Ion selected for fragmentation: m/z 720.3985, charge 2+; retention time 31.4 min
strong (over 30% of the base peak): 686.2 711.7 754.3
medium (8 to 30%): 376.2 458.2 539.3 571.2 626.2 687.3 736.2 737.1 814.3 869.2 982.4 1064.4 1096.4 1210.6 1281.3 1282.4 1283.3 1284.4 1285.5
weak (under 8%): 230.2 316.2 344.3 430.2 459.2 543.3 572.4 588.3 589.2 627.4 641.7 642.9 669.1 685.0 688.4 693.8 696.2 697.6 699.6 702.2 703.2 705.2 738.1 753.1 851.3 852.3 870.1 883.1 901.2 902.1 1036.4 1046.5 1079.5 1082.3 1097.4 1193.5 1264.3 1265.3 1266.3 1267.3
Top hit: (+229.16)-NNIDQSYK(+229.16) (99%)
Mods: a TMT 6/10/11-plex tag on the N-terminus and a TMT 6/10/11-plex tag on K8; Monoisotopic mass: 1438.7822 Da; Error: +0.2 ppm; From protein: Dehydrogenase/reductase SDR family member 7 (Dhrs7, Q9CXR1); Protein positions: 256-263; Neutral mass: 1438.782 Da
Matched peaks: 376.2 (y1), 539.3 (y2), 626.2 (y3), 754.3 (y4), 869.2 (y5), 982.4 (y6), 1096.4 (y7), 344.3 (b1), 458.2 (b2), 571.2 (b3), 686.2 (b4), 814.3 (b5), 1064.4 (b7), 851.3 (y5-H2O), 1079.5 (y7-NH3), 669.1 (b4-NH3), 1046.5 (b7-H2O), 430.2 (a2), 543.3 (a3), 711.7 (parent-H2O++), 459.2 (b2 isotope), 572.4 (b3 isotope), 627.4 (y3 isotope), 687.3 (b4 isotope), 870.1 (y5 isotope), 1097.4 (y7 isotope)

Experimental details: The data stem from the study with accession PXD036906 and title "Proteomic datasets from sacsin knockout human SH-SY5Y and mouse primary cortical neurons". Species: Mus musculus. The study asks how loss of sacsin, the protein mutated in the inherited cerebellar ataxia ARSACS, causes cellular deficits. Sacsin knockout and wild type human SH-SY5Y cells and mouse primary cortical neurons were profiled by proteome, phosphoproteome, kinome and surfaceome analyses. The single run here is a TMT-multiplexed primary neuron proteome search result that combines both genotypes. Digestion was done with trypsin. The technique used to fragment the peptides was CID. Fragments were measured at unit resolution, so match them within 0.5 m/z.